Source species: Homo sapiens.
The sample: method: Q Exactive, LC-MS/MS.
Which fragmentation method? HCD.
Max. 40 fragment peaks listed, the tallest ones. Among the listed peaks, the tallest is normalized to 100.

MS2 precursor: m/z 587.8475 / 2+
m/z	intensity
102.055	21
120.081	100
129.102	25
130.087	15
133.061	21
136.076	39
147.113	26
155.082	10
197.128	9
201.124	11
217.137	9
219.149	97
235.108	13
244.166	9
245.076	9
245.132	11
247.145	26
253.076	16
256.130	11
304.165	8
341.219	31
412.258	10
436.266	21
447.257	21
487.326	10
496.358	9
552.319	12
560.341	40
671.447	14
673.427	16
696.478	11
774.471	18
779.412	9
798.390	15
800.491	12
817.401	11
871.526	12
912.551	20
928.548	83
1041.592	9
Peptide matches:
#1 FVGPTIISNVK: 99%
Modifications: none; Elemental formula: C55H91N13O15; Theoretical neutral mass: 1173.6758 Da; Cleavages seen: 7 of 10; Organism: Homo sapiens; Measured neutral mass: 1173.680 Da; Order not fixed by the main ion series: F1-V2, S8-V10
Assigned peaks: 120.081 (imm(F)); 129.102 (y1-H2O); 130.087 (y1-NH3); 147.113 (y1); 155.082 (internal-GP); 201.124 (internal-IS); 219.149 (a2); 247.145 (b2); 256.130 (internal-GPT); 304.165 (b3); 436.266 (y8(2+)); 447.257 (y4); 560.341 (y5); 673.427 (y6); 774.471 (y7); 871.526 (y8); 928.548 (y9)